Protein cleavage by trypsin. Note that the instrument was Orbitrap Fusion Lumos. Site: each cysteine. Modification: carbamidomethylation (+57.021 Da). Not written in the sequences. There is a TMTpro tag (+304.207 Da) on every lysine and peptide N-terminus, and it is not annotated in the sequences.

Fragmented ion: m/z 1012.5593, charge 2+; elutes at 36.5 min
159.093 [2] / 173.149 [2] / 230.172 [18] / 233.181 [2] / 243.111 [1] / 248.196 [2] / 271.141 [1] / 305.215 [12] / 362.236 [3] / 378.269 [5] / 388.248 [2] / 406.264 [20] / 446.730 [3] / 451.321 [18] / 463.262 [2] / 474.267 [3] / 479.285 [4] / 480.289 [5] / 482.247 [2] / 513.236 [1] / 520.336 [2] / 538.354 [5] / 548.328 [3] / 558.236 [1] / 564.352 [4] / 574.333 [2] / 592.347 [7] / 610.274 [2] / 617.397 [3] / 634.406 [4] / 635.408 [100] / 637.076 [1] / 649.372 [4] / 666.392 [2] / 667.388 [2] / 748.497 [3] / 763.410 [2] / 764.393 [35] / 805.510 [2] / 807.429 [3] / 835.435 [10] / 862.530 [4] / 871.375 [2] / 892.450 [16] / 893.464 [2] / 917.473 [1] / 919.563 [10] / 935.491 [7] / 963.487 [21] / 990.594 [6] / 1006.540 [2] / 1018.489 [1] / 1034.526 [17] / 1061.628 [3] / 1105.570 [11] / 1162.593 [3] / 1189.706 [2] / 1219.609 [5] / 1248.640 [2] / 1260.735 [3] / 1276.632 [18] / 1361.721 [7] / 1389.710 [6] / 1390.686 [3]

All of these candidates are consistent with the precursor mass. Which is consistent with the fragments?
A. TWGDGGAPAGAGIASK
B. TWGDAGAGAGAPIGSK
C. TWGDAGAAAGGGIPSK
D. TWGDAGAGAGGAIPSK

C; TWGDAGAAAGGGIPSK. In terms of matched b and y ions, the counts are 7 for A, 14 for B, 24 for C and 16 for D.

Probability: 99%
Annotation:
- 159.093: imm W
- 243.111: internal AGGG
- 271.141: internal AGAA
- 305.215: intact tag
- 378.269: a1
- 406.264: b1
- 451.321: y1
- 520.336: y2-H2O
- 538.354: y2
- 564.352: a2
- 574.333: b2-H2O
- 592.347: b2
- 617.397: y3-H2O
- 635.408: y3
- 649.372: b3
- 748.497: y4
- 764.393: b4
- 805.510: y5
- 835.435: b5
- 862.530: y6
- 892.450: b6
- 919.563: y7
- 935.491: a7
- 963.487: b7
- 990.594: y8
- 1034.526: b8
- 1061.628: y9
- 1105.570: b9
- 1162.593: b10
- 1189.706: y11
- 1219.609: b11
- 1248.640: a12
- 1260.735: y12
- 1276.632: b12
- 1361.721: a13
- 1389.710: b13